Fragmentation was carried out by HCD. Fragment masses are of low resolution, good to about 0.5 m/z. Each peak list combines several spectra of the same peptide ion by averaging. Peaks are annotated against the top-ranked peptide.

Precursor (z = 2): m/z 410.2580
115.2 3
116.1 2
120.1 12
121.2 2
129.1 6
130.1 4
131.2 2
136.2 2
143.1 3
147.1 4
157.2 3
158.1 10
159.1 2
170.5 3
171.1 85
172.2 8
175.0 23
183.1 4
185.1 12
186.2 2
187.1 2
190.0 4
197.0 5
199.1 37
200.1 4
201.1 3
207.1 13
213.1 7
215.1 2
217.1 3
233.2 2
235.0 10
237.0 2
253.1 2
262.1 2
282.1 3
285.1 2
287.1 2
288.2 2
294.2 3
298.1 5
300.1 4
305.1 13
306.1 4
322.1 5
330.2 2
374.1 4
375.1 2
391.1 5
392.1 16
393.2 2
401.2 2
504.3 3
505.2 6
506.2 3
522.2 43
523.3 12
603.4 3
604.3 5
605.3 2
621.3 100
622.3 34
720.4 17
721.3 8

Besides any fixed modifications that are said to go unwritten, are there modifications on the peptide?
Nope.

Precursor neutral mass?
818.501 Da, the result of (m/z minus 1.00728) times 2.

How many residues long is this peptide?
The peptide has 7 residues.

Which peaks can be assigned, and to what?
120.1 imm F; 158.1 y1-NH3; 171.1 a2; 175.0 y1; 199.1 b2; 298.1 b3; 305.1 y2-NH3; 322.1 y2; 391.1 y3-H2O; 392.1 y3-NH3; 504.3 y4-H2O; 505.2 y4-NH3; 506.2 y4-NH3 isotope; 522.2 y4; 523.3 y4 isotope; 603.4 y5-H2O; 604.3 y5-NH3; 605.3 y5-NH3 isotope; 621.3 y5; 622.3 y5 isotope; 720.4 y6; 721.3 y6 isotope

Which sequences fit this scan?
VVVLSFR
Match confidence: very strong